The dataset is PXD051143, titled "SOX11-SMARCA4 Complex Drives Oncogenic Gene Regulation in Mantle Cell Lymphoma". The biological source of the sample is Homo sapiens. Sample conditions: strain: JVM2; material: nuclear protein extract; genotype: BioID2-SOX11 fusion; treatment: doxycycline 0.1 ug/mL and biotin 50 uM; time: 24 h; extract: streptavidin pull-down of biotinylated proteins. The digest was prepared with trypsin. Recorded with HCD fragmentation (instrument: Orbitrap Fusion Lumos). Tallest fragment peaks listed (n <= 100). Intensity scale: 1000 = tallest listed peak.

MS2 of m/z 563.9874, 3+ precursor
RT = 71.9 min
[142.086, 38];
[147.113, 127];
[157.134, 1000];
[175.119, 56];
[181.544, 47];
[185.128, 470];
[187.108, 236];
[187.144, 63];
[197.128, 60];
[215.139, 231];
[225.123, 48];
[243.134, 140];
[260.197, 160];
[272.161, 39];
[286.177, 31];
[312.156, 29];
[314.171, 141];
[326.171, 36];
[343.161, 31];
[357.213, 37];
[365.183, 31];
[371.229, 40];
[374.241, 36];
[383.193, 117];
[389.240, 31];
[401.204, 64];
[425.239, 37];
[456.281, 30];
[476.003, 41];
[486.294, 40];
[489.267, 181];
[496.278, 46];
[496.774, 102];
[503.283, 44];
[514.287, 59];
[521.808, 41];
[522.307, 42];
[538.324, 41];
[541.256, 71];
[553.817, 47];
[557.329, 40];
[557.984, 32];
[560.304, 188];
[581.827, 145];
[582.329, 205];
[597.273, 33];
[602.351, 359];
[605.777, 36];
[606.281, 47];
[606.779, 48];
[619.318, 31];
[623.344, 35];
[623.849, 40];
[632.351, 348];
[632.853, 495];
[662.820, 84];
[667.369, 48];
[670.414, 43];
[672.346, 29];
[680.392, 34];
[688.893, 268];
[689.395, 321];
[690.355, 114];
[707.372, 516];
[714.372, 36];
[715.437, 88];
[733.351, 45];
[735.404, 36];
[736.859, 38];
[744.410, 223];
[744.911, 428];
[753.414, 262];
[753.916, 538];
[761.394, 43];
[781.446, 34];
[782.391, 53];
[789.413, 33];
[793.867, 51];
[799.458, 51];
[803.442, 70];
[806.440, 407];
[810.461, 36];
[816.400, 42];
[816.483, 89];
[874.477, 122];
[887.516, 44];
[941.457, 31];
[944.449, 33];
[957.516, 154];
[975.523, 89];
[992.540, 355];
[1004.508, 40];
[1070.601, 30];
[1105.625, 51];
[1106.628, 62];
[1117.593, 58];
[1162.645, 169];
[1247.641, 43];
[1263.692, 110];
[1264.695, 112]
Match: ALELTGLK[Carboxymethyl]VFGNEIK
Conf.: fair
Observed mass: 1688.940 Da
Assignments:
a_2: 157.134
y_6: 707.372
y_11++ M+1: 632.853
b_2: 185.128
y_7: 806.440
y_8: 992.540
y_11++: 632.351
y_12++ M+1: 689.395
y_12++: 688.893
y_13++: 753.414
LT internal: 215.139
y_13-H2O++: 744.410
y_10++ M+1: 582.329
y_5: 560.304
y_10: 1162.645
y_2: 260.197
y_10++: 581.827
b_3: 314.171
LE internal: 243.134
y_1: 147.113
y_11 M+1: 1264.695
y_11: 1263.692
y_8++: 496.774
y_8-NH3: 975.523
ELTG internal: 401.204
LT-CO internal: 187.144
y_9 M+1: 1106.628
LT-H2O internal: 197.128
y_9: 1105.625
LE-H2O internal: 225.123
y_4: 503.283
y_11-H2O++ M+1: 623.849
y_3-H2O: 371.229
LTG internal: 272.161
GLK[Carboxymethyl] internal: 357.213
y_11-H2O++: 623.344
b_7-H2O: 680.392
y_7-NH3: 789.413
p-H2O+++: 557.984
y_3: 389.240
a_3: 286.177
GLK[Carboxymethyl]V internal: 456.281